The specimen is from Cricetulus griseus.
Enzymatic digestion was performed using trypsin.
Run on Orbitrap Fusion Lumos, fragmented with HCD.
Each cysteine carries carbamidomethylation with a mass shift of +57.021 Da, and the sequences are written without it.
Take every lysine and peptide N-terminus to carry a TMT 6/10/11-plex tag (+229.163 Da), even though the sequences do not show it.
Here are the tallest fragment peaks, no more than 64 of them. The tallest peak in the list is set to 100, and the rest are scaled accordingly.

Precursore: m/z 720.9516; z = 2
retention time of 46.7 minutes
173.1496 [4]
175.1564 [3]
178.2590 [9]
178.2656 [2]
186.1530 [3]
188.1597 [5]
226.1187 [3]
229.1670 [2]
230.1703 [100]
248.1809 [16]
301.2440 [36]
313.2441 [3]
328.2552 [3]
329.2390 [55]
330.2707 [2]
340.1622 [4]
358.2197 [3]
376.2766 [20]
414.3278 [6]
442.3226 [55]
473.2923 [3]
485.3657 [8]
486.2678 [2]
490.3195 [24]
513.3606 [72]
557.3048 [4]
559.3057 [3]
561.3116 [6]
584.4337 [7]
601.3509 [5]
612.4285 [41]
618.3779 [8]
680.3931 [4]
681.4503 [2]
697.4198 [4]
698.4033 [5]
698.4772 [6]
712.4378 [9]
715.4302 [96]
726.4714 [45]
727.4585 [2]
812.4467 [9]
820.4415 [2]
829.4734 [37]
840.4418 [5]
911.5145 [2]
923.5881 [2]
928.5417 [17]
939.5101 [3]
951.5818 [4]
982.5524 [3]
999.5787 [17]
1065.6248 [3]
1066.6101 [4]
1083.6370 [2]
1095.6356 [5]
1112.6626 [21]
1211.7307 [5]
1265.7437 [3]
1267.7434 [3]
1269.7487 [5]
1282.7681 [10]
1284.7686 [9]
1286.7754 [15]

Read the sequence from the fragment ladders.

The precursor, m/z 720.9516 with charge state 2+, has neutral mass 1439.889 Da.

y-ion ladder, read starting at the C-terminus, from H2O plus a proton (19.018):
y1 376.2766: +357.2588 = K(+229.16)
y2 490.3195: +114.0429 = N
y3 618.3779: +128.0584 = Q
y4 715.4302: +97.0523 = P
y5 829.4734: +114.0432 = N
y6 928.5417: +99.0683 = V
y7 999.5787: +71.0370 = A
y8 1112.6626: +113.0839 = L/I
Last y ion to MH+: 328.23 = V with the terminal +229.16

b ladder, starting at 1.007 for a proton, read from the N-terminus:
b1 329.2390: +328.2317 = V with the terminal +229.16
b2 442.3226: +113.0836 = L/I
b3 513.3606: +71.0380 = A
b4 612.4285: +99.0679 = V
b5 726.4714: +114.0429 = N
b7 951.5818: +225.1104 = a gap (could be P + Q, in either order)
b8 1065.6248: +114.0430 = N
Difference between MH+ less water and the last b ion: 357.26 = K(+229.16)

The peptide that matches is VLAVNPQNK, with a calculated mass of 1439.887 Da. The steps do not tell L from I, so the letters chosen there are not shown by the ladders.

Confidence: 0.99
Fragment ions: 376.28 y1 +K | 490.32 y2 +N | 618.38 y3 +Q | 715.43 y4 +P | 358.22 y4++ | 829.47 y5 +N | 928.54 y6 +V | 999.58 y7 +A | 1112.66 y8 +L | 329.24 b1 +V | 442.32 b2 +L | 513.36 b3 +A | 612.43 b4 +V | 726.47 b5 +N | 951.58 b7 +PQ | 1065.62 b8 +N | 473.29 y2-NH3 | 601.35 y3-NH3 | 697.42 y4-H2O | 698.40 y4-NH3 | 812.45 y5-NH3 | 911.51 y6-NH3 | 982.55 y7-NH3 | 1095.64 y8-NH3 | 301.24 a1 | 414.33 a2 | 485.37 a3 | 584.43 a4 | 698.48 a5 | 923.59 a7 | 712.44 p-NH3++ | 226.12 int(PQ) | 340.16 int(NPQ) | 230.17 cleaved tag